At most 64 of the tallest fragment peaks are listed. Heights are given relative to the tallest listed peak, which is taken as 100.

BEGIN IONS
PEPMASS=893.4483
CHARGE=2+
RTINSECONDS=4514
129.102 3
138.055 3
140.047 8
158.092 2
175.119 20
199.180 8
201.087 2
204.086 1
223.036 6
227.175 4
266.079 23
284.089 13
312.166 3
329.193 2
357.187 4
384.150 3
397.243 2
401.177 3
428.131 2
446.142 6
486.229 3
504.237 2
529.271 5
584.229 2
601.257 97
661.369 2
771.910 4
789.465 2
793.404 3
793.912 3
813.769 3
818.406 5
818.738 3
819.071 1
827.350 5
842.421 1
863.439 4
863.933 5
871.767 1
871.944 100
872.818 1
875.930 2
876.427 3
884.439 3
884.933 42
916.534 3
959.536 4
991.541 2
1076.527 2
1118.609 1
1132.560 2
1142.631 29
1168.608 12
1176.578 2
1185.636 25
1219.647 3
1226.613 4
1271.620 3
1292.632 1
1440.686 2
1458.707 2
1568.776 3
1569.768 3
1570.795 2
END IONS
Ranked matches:
- AEREDPEWSLNIK[Carbamyl]R - fairly high, 90%
Share of listed intensity explained: 45%; Bond coverage: 7 of 13; Protein's organism: Nematostella vectensis
Ion assignments:
  175.12 y1+
  959.54 y7+
  1185.64 y9+
  793.40 y12++
  201.09 b2+
  357.19 b3+
  486.23 b4+
  601.26 b5+
  827.35 b7+
  1440.69 b12+
  158.09 y1-NH3+
  1168.61 y9-NH3+
  1568.78 y12-NH3+
  584.23 b5-NH3+
  329.19 a3+
  884.44 parent-H2O++
  884.93 parent-NH3++
  401.18 int. RED
  793.91 y12++ isotope
  1569.77 y12-NH3+ isotope

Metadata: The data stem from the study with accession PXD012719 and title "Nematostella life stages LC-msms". The biological source of the sample is Nematostella vectensis. Protease used: trypsin. The spectra come from Q Exactive, and fragmentation was by HCD.